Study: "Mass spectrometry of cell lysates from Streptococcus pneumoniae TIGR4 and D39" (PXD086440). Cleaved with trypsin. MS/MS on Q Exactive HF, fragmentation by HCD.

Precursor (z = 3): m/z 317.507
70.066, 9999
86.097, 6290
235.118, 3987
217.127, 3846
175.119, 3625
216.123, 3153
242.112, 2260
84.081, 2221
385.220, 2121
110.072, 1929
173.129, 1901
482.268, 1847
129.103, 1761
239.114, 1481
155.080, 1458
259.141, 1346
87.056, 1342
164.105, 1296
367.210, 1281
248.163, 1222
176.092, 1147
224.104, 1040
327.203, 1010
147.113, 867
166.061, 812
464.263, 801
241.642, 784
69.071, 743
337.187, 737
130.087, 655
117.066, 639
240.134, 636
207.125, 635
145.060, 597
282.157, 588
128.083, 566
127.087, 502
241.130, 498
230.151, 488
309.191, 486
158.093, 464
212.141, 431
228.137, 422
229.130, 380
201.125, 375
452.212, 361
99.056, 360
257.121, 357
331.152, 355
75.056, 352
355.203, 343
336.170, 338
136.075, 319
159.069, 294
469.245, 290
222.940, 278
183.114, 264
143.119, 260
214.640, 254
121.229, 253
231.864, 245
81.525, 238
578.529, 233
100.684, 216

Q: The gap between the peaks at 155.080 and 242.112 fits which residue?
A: Subtraction gives 87.032, which matches the residue mass of serine (S) (87.032).

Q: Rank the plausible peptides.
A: PGSINPHTK - confident, 99%

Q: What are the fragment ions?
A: y1 +K = 147.113; y2 +T = 248.163; y3 +H = 385.220; y4 +P = 482.268; y4++ = 241.642; b2 +PG = 155.080; b3 +S = 242.112; b4 +I = 355.203; b5 +N = 469.245; y1-H2O = 129.103; y1-NH3 = 130.087; y2-H2O = 230.151; y3-H2O = 367.210; y4-H2O = 464.263; b3-H2O = 224.104; b4-H2O = 337.187; b5-NH3 = 452.212; a2 = 127.087; a4 = 327.203; internal GS-CO = 117.066; internal GS = 145.060; internal SI-CO = 173.129; internal SI-H2O = 183.114; internal SI = 201.125; internal PH-CO = 207.125; internal IN = 228.137; internal PH = 235.118; internal HT = 239.114; internal PHT = 336.170; imm. P = 70.066; imm. K-NH3 = 84.081; imm. L/I = 86.097; imm. N = 87.056; imm. H = 110.072

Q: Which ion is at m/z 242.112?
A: It is b3 at m/z 242.112: the first 3 residues (PGS), charge 1+.

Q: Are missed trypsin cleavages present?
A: It has none.

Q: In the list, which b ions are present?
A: b2, b3, b4 and b5.